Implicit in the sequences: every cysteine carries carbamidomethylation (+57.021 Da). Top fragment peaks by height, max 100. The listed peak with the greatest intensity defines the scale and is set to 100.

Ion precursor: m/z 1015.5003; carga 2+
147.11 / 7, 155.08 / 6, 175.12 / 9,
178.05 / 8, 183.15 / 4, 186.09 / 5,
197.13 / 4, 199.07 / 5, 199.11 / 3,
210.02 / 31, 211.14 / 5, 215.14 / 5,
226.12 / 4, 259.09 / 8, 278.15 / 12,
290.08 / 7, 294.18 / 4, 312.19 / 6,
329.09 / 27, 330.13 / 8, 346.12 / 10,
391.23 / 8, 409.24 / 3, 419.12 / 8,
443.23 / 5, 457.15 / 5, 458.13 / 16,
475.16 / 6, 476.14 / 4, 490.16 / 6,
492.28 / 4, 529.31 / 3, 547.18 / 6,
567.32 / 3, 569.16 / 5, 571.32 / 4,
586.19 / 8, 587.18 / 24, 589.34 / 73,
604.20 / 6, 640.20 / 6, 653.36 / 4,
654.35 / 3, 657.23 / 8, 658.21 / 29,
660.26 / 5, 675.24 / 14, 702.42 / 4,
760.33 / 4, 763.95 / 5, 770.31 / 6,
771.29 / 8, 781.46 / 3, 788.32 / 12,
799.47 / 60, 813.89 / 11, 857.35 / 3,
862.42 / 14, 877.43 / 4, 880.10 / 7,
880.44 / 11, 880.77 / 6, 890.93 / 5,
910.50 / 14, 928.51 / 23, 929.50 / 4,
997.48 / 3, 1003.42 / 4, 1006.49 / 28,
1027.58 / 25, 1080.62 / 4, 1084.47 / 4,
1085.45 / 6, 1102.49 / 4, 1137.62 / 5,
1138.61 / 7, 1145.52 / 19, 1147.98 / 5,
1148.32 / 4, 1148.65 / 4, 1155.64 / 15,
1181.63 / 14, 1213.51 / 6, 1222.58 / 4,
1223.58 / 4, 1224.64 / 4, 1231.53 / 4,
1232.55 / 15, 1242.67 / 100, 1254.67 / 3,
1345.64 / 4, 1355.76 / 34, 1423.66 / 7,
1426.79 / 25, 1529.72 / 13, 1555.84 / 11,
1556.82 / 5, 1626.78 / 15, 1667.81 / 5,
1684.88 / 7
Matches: {"QGCEEAISQVEPLPTLMK": "high"}
Modifications: only the fixed ones | Molecular formula: C86H144N22O30S2 | Precursor error: +0.0 ppm | Share of listed intensity explained: 73% | Bond coverage: 16 of 17 | From protein: Germinal-center associated nuclear protein (Mcm3ap, Q9WUU9) | Neutral mass: 2028.986 Da
Peaks accounted for: 1242.67 y11; 589.34 y5; 799.47 y7; 1355.76 y12; 658.21 b6-17; 1006.49 precursor-18^2; 329.09 b3-17; 1426.79 y13; 1027.58 y9; 587.18 b5-17; 928.51 y8; 458.13 b4-17; 1155.64 y10; 675.24 b6; 910.50 y8-18; 278.15 y2; 788.32 b7; 1555.84 y14; 346.12 b3; 330.13 int. EEA; 419.12 int. CEE; 391.23 y3; 586.19 b5-18; 259.09 int. EE; 657.23 b6-18; 771.29 b7-17; 1138.61 y10-17; 290.08 int. CE; 147.11 y1; 1684.88 y15; 1423.66 b13-18; 490.16 int. CEEA; 475.16 b4; 604.20 b5; 1213.51 b11-18; 770.31 b7-18; 1085.45 b10-17; 312.19 int. LPT; 211.14 int. PL; 443.23 int. PTLM; 215.14 int. TL; 1556.82 y14 isotope; 457.15 b4-18; 186.09 b2; 183.15 int. PL-28; 1084.47 b10-18; 571.32 y5-18; 1231.53 b11; 760.33 a7; 476.14 int. GCEE; 492.28 y4; 1102.49 b10; 197.13 int. TL-18; 702.42 y6; 929.50 y8 isotope; 653.36 int. PLPTLM; 294.18 int. LPT-18; 409.24 int. PLPT; 199.11 int. PT; 857.35 b8-18; 781.46 y7-18

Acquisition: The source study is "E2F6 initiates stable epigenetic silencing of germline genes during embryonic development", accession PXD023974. Taxonomy: Mus musculus. Conditions of this sample: strain: E14TG2a embryonic stem cells; material: nuclear extract; genotype: control (no tagged E2F6); treatment: anti-HA immunoprecipitation. Acquisition was done on Q Exactive Plus.